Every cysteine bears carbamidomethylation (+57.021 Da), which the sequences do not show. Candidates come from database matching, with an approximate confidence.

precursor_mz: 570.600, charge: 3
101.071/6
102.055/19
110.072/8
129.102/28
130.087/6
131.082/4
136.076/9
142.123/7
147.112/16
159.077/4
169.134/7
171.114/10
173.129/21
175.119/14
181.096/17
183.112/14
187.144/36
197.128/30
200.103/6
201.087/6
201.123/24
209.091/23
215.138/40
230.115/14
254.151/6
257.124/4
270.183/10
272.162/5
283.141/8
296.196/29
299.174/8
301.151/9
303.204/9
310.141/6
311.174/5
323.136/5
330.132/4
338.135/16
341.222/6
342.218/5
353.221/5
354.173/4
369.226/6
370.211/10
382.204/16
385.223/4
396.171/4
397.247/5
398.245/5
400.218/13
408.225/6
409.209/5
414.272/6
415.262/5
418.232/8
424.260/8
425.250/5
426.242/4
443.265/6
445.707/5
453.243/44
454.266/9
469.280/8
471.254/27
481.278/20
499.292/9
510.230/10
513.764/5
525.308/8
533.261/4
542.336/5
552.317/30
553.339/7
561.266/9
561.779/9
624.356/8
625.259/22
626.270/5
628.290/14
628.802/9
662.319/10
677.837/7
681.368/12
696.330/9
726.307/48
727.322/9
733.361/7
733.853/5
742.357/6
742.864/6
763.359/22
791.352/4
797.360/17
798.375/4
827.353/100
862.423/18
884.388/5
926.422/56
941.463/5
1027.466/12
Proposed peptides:
1) EPEVNDTKTYDN[Deamidated]GVK, probability 90%
Molecular formula: C72H112N18O30
Calculated mass: 1708.7792 Da
Matched intensity: 17%
Cleavages seen: 10 of 14
Peak labels:
m/z 129.102: y1-18
m/z 209.091: b2-18
m/z 102.055: a1
m/z 797.360: y7
m/z 147.112: y1
m/z 338.135: b3-18
m/z 628.290: y11(2+)
m/z 696.330: y6
m/z 136.076: immonium Y
m/z 303.204: y3
m/z 418.232: y4
m/z 677.837: y12(2+)
m/z 733.361: y13-18(2+)
m/z 130.087: y1-17
m/z 742.864: y13(2+) M+1
m/z 742.357: y13(2+)
m/z 513.764: y9(2+)
m/z 733.853: y13-17(2+)
m/z 533.261: y5

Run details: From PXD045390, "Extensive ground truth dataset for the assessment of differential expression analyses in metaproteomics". Proteins were cut into peptides with trypsin. Instrument: Orbitrap Exploris 480, HCD.